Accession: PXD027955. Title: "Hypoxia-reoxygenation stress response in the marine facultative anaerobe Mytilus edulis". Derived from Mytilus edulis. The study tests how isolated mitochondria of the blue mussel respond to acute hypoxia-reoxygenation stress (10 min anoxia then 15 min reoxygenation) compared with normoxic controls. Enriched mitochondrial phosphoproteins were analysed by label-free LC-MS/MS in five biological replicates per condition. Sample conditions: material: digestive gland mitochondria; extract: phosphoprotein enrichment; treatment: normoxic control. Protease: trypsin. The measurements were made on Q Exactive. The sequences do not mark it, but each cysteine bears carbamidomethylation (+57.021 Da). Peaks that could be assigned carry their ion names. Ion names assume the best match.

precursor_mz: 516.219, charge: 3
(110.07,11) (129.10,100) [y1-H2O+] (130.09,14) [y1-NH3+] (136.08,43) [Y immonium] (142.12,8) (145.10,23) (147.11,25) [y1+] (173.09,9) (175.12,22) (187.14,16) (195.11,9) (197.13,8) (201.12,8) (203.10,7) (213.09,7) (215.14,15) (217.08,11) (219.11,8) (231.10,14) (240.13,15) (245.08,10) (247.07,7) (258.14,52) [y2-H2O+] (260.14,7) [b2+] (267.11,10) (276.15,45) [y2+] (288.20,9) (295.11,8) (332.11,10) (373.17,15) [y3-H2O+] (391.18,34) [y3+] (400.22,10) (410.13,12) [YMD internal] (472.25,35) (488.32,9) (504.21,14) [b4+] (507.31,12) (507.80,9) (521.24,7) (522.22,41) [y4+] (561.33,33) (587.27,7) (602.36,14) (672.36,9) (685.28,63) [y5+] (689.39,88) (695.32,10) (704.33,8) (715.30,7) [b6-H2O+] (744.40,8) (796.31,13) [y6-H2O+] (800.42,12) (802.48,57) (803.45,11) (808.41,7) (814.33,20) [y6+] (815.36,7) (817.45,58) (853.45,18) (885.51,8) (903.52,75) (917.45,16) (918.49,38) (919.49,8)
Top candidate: MKEDQTEYMDEK
How sure: 99%
Molecular formula: C63H99N15O26S2; Theoretical neutral mass: 1545.6327 Da; Organism: Mytilus edulis; Measured neutral mass: 1545.635 Da; Peptide ends: one end was not made by the enzyme; Order taken from the database: M1-K2, E3-D4, Q5-T6